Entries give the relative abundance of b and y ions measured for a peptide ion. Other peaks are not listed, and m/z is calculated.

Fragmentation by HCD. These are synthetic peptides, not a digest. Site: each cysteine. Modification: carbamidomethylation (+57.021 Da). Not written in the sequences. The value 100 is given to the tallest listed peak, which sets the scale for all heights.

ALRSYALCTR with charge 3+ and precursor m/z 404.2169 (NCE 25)
171.118 : 1 = b3^2
175.119 : 5 = y1
185.128 : 3 = b2
214.634 : 1 = b4^2
218.602 : 6 = y3^2
275.144 : 12 = y4^2
276.167 : 16 = y2
296.166 : 2 = b5^2
310.663 : 1 = y5^2
331.685 : 6 = b6^2
341.230 : 2 = b3
388.227 : 1 = b7^2
428.262 : 3 = b4
436.197 : 100 = y3
468.242 : 1 = b8^2
513.761 : 15 = y8^2
549.281 : 50 = y4
570.303 : 10 = y9^2
591.325 : 24 = b5
620.318 : 13 = y5
662.362 : 65 = b6
775.446 : 7 = b7
783.382 : 1 = y6
870.414 : 1 = y7

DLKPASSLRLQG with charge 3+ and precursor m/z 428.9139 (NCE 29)
204.098 : 8 = y2
229.118 : 58 = b2
263.155 : 6 = b5^2
306.671 : 8 = b6^2
317.182 : 7 = y3
337.203 : 4 = y6^2
357.213 : 28 = b3
454.266 : 24 = b4
464.764 : 17 = y9^2
473.283 : 92 = y4
484.780 : 50 = b9^2
525.303 : 100 = b5
528.812 : 77 = y10^2
541.322 : 40 = b10^2
586.367 : 100 = y5
605.351 : 11 = b11^2
612.335 : 62 = b6
673.399 : 96 = y6
699.367 : 29 = b7
760.431 : 20 = y7
831.468 : 9 = y8
928.521 : 12 = y9

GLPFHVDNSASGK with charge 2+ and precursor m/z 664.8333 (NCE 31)
147.113 : 10 = y1
171.113 : 5 = b2
204.134 : 8 = y2
268.166 : 5 = b3
282.143 : 1 = y6^2
291.166 : 8 = y3
362.203 : 2 = y4
415.234 : 1 = b4
449.235 : 2 = y5
457.720 : 38 = y9^2
531.254 : 8 = y10^2
552.293 : 5 = b5
563.270 : 5 = b11^2
563.278 : 5 = y6
579.781 : 100 = y11^2
636.323 : 4 = y12^2
651.361 : 3 = b6
678.305 : 14 = y7
766.388 : 3 = b7
777.374 : 19 = y8
914.433 : 17 = y9
1061.501 : 6 = y10
1158.554 : 6 = y11
1182.554 : 2 = b12

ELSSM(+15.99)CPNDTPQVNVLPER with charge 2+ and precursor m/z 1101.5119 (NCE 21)
175.119 : 6 = y1
304.162 : 1 = y2
401.214 : 100 = y3
514.298 : 35 = y4
564.233 : 5 = b5
613.367 : 5 = y5
724.264 : 11 = b6
727.410 : 25 = y6
739.884 : 2 = y13^2
819.899 : 5 = y14^2
821.317 : 1 = b7
826.478 : 5 = y7
893.417 : 4 = y15^2
935.360 : 2 = b8
936.933 : 7 = y16^2
954.537 : 2 = y8
980.449 : 13 = y17^2
1036.991 : 1 = y18^2
1050.387 : 6 = b9
1051.589 : 42 = y9
1151.434 : 15 = b10
1267.664 : 4 = y11
1376.546 : 2 = b12
1381.707 : 1 = y12
1475.614 : 7 = b13
1478.760 : 19 = y13
1589.657 : 1 = b14
1638.790 : 6 = y14
1688.725 : 7 = b15
1801.810 : 15 = b16

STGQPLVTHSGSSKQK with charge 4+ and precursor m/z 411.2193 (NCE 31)
147.113 : 56 = y1
189.087 : 66 = b2
275.171 : 20 = y2
361.196 : 11 = y7^2
374.167 : 26 = b4
423.570 : 50 = y12^3
429.725 : 64 = y8^2
480.249 : 56 = y9^2
499.255 : 49 = b15^3
504.759 : 17 = b10^2
529.783 : 78 = y10^2
577.330 : 17 = y5
586.325 : 37 = y11^2
634.352 : 32 = y6
634.852 : 100 = y12^2
721.384 : 74 = y7
858.443 : 27 = y8
959.490 : 37 = y9
1058.559 : 14 = y10

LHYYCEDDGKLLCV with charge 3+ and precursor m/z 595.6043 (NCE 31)
118.086 : 35 = y1
251.150 : 100 = b2
278.117 : 51 = y2
391.201 : 8 = y3
414.214 : 78 = b3
577.277 : 42 = b4
641.264 : 10 = b10^2
689.401 : 21 = y6
697.806 : 28 = b11^2
737.308 : 30 = b5
754.348 : 6 = b12^2
804.428 : 19 = y7
866.350 : 17 = b6
919.455 : 11 = y8
981.377 : 12 = b7
1096.404 : 7 = b8
1153.426 : 20 = b9
1281.521 : 6 = b10

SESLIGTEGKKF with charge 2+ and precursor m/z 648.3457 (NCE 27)
166.086 : 3 = y1
217.082 : 33 = b2
294.181 : 12 = y2
304.114 : 36 = b3
417.198 : 32 = b4
422.276 : 2 = y3
440.250 : 5 = y8^2
479.298 : 10 = y4
496.792 : 6 = y9^2
530.282 : 11 = b5
540.308 : 37 = y10^2
565.806 : 6 = b11^2
587.304 : 2 = b6
604.830 : 4 = y11^2
608.340 : 7 = y5
688.351 : 1 = b7
709.388 : 10 = y6
766.409 : 100 = y7
817.394 : 1 = b8
874.415 : 1 = b9
879.493 : 55 = y8
992.578 : 12 = y9
1002.510 : 3 = b10
1079.609 : 30 = y10
1130.605 : 2 = b11

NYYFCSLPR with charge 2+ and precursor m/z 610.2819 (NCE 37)
175.119 : 13 = y1
272.172 : 39 = y2
278.114 : 26 = b2
316.663 : 2 = y5^2
385.256 : 10 = y3
390.197 : 1 = y6^2
441.177 : 27 = b3
472.288 : 32 = y4
632.318 : 63 = y5
779.387 : 100 = y6
942.450 : 98 = y7
1105.514 : 3 = y8